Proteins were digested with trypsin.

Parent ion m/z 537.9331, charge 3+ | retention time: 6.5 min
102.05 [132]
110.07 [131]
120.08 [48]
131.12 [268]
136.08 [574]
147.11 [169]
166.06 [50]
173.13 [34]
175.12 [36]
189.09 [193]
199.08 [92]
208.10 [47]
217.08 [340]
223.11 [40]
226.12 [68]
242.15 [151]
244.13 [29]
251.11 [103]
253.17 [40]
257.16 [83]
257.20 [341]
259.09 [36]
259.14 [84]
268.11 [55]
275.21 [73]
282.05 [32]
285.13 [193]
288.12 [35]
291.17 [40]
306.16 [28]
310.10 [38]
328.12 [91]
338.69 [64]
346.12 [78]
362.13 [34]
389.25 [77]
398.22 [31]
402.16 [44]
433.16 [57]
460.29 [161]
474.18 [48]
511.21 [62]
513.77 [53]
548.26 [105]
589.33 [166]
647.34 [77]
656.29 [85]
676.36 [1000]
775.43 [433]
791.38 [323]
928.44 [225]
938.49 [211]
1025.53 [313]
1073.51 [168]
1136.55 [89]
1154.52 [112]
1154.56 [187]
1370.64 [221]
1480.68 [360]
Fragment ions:
| m/z | ion |
|---|---|
| 676.36 | y6 |
| 136.08 | Y immonium |
| 775.43 | y7 |
| 257.20 | y2-H2O |
| 217.08 | int(SE) |
| 1025.53 | y9 |
| 1370.64 | y12 |
| 938.49 | y8 |
| 189.09 | int(SE-CO) |
| 1154.56 | y10 |
| 589.33 | y5 |
| 460.29 | y4 |
| 242.15 | b2 |
| 102.05 | E immonium |
| 1136.55 | y10-H2O |
| 656.29 | b6-H2O |
| 346.12 | int(SEE) |
| 389.25 | y3 |
| 275.21 | y2 |
| 338.69 | y6 2+ |
| 433.16 | int(SEES) |
| 474.18 | int(QSEE) |
| 402.16 | int(SEAN) |
| 259.09 | int(EE) |
| 288.12 | int(SEA) |
Assignment: IQSEESYVSEANKK, 99%
Elemental formula: C68H110N18O27
Monoisotopic mass: 1610.7788 Da
Precursor mass error: -0.8 ppm
Matched intensity: 60%
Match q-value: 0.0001
Precursor neutral mass: 1610.777 Da
Stretches of unproven order: I1-Q2, S3-E4